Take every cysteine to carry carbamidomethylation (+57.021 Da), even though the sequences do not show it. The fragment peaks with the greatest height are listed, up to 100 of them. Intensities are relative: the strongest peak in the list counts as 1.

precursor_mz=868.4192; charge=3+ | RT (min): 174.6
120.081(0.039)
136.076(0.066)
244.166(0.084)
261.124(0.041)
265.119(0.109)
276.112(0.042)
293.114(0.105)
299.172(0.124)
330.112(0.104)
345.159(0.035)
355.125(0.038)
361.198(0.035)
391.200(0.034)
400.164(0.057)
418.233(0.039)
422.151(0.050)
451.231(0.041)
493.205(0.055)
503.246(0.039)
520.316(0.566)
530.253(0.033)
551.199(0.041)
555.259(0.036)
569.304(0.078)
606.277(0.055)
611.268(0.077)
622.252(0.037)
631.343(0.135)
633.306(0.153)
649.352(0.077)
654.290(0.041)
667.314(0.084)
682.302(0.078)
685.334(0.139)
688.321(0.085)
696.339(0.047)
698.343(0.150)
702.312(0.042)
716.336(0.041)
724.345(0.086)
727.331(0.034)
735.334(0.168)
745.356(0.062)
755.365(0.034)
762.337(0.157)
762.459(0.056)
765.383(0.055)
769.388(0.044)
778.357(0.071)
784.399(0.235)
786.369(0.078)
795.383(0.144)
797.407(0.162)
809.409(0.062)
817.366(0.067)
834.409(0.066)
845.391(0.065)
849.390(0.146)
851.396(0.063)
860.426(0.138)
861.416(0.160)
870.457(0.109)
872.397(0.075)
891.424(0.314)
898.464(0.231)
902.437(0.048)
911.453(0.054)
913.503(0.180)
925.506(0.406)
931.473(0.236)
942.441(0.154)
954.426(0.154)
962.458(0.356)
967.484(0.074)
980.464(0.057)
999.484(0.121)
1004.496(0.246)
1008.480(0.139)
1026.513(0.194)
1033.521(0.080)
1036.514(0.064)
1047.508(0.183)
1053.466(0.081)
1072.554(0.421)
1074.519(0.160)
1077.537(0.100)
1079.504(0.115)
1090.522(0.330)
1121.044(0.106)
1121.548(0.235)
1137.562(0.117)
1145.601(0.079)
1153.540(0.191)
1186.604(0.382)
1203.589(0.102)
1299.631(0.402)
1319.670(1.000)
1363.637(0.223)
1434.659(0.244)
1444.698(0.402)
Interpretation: LGQFCLALEHACIQTVENGAM[Oxidation]PK - confident, 99%
Modifications: oxidation on M21; Formula: C111H179N31O35S3; Theoretical neutral mass: 2602.2342 Da; Error: +0.6 ppm; Share of listed intensity explained: 25%; Bond coverage: 14 of 22; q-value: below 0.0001; Order taken from the database: L1-Q3, L6-E9, N18-A20, P22-K23
Assignments:
| m/z | ion |
|---|---|
| 120.08 | immonium F |
| 244.17 | y2 |
| 299.17 | b3 |
| 391.20 | y3 |
| 569.30 | y6-CH4SO |
| 606.28 | b5 |
| 633.31 | y6 |
| 698.34 | y7-CH4SO |
| 762.34 | y7 |
| 786.37 | y14^2 |
| 861.42 | y8 |
| 898.46 | y9-CH4SO |
| 962.46 | y9 |
| 999.48 | y18^2 |
| 1047.51 | y19-CH4SO^2 |
| 1079.50 | y19^2 |
| 1090.52 | y10 |
| 1203.59 | y11 |
| 1299.63 | y12-CH4SO |
| 1363.64 | y12 |
| 1434.66 | y13 |

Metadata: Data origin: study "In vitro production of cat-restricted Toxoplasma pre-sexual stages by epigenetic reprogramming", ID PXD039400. The study's record names Homo sapiens and Toxoplasma gondii RH. Sample details: strain: RH AP2XII-1 mAID / AP2XI-2 mAID; material: infected human foreskin fibroblast cells; genotype: AP2XII-1 and AP2XI-2 conditional double knockdown (auxin-inducible degron); treatment: indole-3-acetic acid (AP2 depletion); time: 48 h; medium: DMEM with 10% fetal bovine serum. The proteins were cleaved with trypsin. The instrument was Q Exactive HF.